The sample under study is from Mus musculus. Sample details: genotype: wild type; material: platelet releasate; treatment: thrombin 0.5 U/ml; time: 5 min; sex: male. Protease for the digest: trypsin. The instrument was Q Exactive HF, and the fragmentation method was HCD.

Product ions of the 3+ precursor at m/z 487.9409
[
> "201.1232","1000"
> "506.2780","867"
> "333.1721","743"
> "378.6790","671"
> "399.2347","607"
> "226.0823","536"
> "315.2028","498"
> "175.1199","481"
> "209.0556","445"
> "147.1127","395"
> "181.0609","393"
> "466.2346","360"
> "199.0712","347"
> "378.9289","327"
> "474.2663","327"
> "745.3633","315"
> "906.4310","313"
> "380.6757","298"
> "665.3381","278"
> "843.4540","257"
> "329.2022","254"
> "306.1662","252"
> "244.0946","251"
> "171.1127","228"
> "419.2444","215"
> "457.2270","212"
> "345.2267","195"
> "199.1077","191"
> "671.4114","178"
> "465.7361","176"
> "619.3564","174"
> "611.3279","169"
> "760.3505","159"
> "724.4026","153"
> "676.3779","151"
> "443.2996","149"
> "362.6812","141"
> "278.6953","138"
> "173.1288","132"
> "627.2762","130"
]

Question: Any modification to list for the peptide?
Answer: None to report.

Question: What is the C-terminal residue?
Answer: K, that is, lysine.

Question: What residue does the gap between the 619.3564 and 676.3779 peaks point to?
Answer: The peaks are 57.0215 apart, matching glycine (G) with residue mass 57.0215.

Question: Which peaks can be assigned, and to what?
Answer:
y1 +K 147.1127
y3 +PA 315.2028
y4 +K 443.2996
y5++ +L 278.6953
y6 +D 671.4114
y8 +GD 843.4540
b3 +RVY 419.2444
b4 +S 506.2780
b5 +L 619.3564
b6 +G 676.3779
b8 +DD 906.4310
y2-NH3 201.1232

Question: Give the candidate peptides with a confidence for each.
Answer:
1) RVYSLGDDLKPAK [secure]

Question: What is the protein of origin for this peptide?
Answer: Complement C5 (C5, P06684), residues 144 to 156; the same sequence is also encoded elsewhere (other genes: 1).